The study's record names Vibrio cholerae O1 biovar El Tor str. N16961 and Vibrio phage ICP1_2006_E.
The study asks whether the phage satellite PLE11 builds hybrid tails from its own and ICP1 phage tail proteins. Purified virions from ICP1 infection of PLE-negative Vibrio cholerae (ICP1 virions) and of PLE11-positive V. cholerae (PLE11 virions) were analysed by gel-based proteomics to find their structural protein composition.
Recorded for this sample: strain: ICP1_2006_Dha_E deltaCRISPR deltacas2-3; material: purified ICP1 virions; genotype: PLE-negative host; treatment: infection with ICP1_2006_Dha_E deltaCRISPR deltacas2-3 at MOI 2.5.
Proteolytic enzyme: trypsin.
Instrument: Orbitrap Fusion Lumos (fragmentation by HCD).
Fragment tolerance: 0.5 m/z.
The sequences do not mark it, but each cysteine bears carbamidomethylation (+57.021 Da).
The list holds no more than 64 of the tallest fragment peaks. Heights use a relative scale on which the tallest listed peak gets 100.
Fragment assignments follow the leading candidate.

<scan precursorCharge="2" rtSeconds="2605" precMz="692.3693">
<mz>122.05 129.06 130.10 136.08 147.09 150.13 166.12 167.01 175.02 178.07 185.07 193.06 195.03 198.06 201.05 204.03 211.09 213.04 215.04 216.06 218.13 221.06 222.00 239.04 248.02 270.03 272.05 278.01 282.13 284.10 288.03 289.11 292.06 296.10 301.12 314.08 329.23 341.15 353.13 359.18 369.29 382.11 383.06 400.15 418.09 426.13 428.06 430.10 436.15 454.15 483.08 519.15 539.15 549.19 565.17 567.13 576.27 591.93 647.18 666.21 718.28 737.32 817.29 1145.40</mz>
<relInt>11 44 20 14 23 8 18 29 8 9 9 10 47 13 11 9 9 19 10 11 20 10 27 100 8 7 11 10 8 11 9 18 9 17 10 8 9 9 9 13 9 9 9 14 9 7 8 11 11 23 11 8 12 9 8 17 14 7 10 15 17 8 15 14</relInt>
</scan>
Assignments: 147.09 (y1+), 218.13 (y2+), 289.11 (y3+), 418.09 (y4+), 519.15 (y5+), 576.27 (y6+), 647.18 (y7+), 718.28 (y8+), 817.29 (y9+), 239.04 (b2+), 296.10 (b3+), 383.06 (b4+), 454.15 (b5+), 567.13 (b6+), 666.21 (b7+), 737.32 (b8+), 369.29 (b8++), 129.06 (y1-H2O+), 201.05 (y2-NH3+), 272.05 (y3-NH3+), 221.06 (b2-H2O+), 278.01 (b3-H2O+), 436.15 (b5-H2O+), 549.19 (b6-H2O+), 211.09 (a2+), 426.13 (a5+), 400.15 (y4-H2O+ or y9-H2O++), 539.15 (a6+ or b12-H2O++)
Peptide call: THGSALVAAGTEAAK
ID confidence: confident, 99%
Competing matches: none close
Mods: none
Elemental formula: C58H98N18O21
Theoretical neutral mass: 1382.7154 Da
Precursor error: +6.3 ppm
Cleavages seen: 13 of 14
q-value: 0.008
Source protein: Uncharacterized protein ORF123 (ORF123, F1D1E6)
Residues: 32-46
Measured neutral mass: 1382.724 Da
Order taken from the database: T1-H2